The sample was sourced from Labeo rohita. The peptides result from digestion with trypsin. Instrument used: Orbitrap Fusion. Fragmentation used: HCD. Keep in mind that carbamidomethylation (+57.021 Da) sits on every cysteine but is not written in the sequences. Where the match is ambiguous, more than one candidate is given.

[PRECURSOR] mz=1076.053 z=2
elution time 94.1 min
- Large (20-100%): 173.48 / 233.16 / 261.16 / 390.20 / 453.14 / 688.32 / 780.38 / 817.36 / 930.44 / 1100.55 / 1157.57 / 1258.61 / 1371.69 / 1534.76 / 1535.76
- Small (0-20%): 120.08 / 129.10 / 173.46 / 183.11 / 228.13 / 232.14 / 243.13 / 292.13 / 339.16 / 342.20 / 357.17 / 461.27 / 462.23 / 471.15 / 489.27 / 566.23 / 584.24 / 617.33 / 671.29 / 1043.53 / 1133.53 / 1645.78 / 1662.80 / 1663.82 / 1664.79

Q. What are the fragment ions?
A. 232.14 -> y(2), 462.23 -> y(4), 688.32 -> y(6), 817.36 -> y(7), 930.44 -> y(8), 1043.53 -> y(9), 1100.55 -> y(10), 1157.57 -> y(11), 1258.61 -> y(12), 1371.69 -> y(13), 1534.76 -> y(14), 261.16 -> b(2), 390.20 -> b(3), 489.27 -> b(4), 617.33 -> b(5), 780.38 -> b(6), 671.29 -> y(6)-NH3, 1645.78 -> y(15)-NH3, 233.16 -> a(2), 461.27 -> a(4), 228.13 -> internal-VQ, 243.13 -> internal-LE, 292.13 -> internal-QY, 339.16 -> internal-EVQ-H2O, 342.20 -> internal-LEV, 357.17 -> internal-EVQ, 120.08 -> F immonium, 1535.76 -> y(14) 13C

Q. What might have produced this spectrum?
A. FLEVQYLTGGLIEPETEGR (almost certain, 99%)

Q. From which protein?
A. Plectin isoform X1 (ROHU_037084, A0A498M5E1), residues 4216 to 4234; the same sequence is also encoded elsewhere (other genes: 1).